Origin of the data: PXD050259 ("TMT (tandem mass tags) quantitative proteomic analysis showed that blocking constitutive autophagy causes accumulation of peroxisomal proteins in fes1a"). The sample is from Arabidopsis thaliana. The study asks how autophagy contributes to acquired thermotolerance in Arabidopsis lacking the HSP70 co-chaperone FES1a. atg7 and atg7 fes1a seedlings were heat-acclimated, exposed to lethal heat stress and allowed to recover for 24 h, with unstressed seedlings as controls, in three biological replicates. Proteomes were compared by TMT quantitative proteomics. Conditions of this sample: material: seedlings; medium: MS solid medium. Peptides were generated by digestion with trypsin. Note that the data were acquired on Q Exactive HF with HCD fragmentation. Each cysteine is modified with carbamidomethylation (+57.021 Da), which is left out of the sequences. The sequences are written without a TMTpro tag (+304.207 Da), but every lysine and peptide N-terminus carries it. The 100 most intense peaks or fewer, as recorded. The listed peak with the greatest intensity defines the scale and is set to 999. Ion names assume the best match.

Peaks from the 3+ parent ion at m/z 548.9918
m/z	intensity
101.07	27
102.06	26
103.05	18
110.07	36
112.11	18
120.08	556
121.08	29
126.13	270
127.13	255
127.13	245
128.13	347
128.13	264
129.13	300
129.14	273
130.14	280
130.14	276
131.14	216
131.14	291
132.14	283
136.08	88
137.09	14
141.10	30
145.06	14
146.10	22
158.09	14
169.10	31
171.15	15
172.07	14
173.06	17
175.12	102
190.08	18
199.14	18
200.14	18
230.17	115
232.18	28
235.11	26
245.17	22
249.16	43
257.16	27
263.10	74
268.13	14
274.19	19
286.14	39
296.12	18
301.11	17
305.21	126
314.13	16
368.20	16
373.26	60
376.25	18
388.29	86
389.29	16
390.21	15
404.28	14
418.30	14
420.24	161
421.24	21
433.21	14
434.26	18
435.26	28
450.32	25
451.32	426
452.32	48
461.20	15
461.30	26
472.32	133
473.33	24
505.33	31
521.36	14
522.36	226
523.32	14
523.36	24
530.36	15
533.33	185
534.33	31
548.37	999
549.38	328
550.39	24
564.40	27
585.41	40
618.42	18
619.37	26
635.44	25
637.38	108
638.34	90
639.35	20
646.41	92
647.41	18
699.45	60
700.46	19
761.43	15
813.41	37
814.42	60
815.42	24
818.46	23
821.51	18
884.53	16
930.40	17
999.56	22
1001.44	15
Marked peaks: 175.12 -> y1 +R, 274.19 -> y2 +V, 373.26 -> y3 +V, 472.32 -> y4 +V, 585.41 -> y5 +I, 699.45 -> y6 +N, 884.53 -> y8 +GQ, 999.56 -> y9 +N(+0.98), 420.24 -> b1 +D, 533.33 -> b2 +L, 646.41 -> b3 +L, 761.43 -> b4 +N(+0.98), 818.46 -> b5 +G, 158.09 -> y1-NH3, 257.16 -> y2-NH3, 434.26 -> y8-NH3++, 505.33 -> a2, 618.42 -> a3, 286.14 -> internal-LN(+0.98)G, 301.11 -> internal-N(+0.98)GQ, 101.07 -> immonium Q, 305.21 -> whole tag, 126.13 -> reporter ion, 127.13 -> reporter ion, 127.13 -> reporter ion, 128.13 -> reporter ion, 128.13 -> reporter ion, 129.13 -> reporter ion, 129.14 -> reporter ion, 130.14 -> reporter ion, 130.14 -> reporter ion, 131.14 -> reporter ion, 131.14 -> reporter ion, 132.14 -> reporter ion, 421.24 -> b1 iso1, 473.33 -> y4 iso1, 534.33 -> b2 iso1, 647.41 -> b3 iso1, 700.46 -> y6 iso1
Candidates:
  DLLN(+0.98)GQNIVVVR [99%]
Modifications: deamidation on N4
Theoretical neutral mass: 1643.9531 Da
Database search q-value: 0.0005
Precursor neutral mass: 1643.954 Da
Order not fixed by the main ion series: none